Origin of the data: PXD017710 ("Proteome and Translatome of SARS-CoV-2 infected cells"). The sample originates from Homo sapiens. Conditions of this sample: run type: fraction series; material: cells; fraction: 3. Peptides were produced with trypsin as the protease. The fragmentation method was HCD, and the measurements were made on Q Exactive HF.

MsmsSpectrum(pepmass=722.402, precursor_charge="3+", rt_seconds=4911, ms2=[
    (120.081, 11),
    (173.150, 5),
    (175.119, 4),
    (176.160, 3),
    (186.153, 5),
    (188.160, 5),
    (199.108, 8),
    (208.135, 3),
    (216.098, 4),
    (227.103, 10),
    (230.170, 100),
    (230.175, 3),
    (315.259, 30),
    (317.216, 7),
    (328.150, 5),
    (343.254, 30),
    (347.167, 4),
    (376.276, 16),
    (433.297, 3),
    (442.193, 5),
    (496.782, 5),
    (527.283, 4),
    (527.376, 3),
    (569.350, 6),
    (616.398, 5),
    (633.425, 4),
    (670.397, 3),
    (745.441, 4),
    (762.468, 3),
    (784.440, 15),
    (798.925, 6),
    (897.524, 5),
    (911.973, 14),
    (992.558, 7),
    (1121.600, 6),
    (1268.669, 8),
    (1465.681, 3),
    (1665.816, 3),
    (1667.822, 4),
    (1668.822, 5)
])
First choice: (tmt)-LPETNLFETEETRK(tmt) (99%)
Modified residues: a TMT 6/10/11-plex tag on the N-terminus and a TMT 6/10/11-plex tag on K14
Elemental formula: C90[13C]8H159N21[15N]2O31
Intensity explained: 84%
Protein's organism: Homo sapiens
Matched peaks: 376.276 (y(1)+); 633.425 (y(3)+); 317.216 (y(3)++); 762.468 (y(4)+); 992.558 (y(6)+); 496.782 (y(6)++); 1121.600 (y(7)+); 1268.669 (y(8)+); 798.925 (y(11)++); 911.973 (y(13)++); 343.254 (b(1)+); 569.350 (b(3)+); 670.397 (b(4)+); 784.440 (b(5)+); 897.524 (b(6)+); 616.398 (y(3)-NH3+); 745.441 (y(4)-NH3+); 315.259 (a(1)+); 199.108 (internal PE-CO); 216.098 (internal TN); 227.103 (internal PE); 328.150 (internal PET); 442.193 (internal PETN); 120.081 (imm F); 230.170 (whole tag)